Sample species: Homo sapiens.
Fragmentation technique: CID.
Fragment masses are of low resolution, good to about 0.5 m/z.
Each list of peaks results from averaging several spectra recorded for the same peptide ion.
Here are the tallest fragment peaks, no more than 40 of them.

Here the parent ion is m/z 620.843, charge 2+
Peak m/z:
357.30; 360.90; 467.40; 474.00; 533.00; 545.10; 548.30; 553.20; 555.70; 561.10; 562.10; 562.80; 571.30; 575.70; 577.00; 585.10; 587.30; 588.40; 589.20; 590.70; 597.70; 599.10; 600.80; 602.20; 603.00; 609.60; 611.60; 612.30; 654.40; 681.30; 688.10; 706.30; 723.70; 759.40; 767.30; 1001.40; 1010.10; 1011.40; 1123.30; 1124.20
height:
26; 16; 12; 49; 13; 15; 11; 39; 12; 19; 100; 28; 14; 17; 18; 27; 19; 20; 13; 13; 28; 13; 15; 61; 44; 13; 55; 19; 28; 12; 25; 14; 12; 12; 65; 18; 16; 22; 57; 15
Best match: E(-18.01)KLEATINELV
ID confidence: 99%
Elemental formula: C55H93N13O19
Source protein: Thioredoxin (TXN, P10599)
Residues: 95-105
Order not shown by the fragments: E1-K2, L3-E4, N8-L10
Matched peaks:
y4: 474.00
b5: 553.20
b10(2+): 562.10
y5: 587.30
prec-H2O(2+): 611.60
b6: 654.40
y6: 688.10
y7: 759.40
b7: 767.30
y9: 1001.40
b10: 1123.30
b10 M+1: 1124.20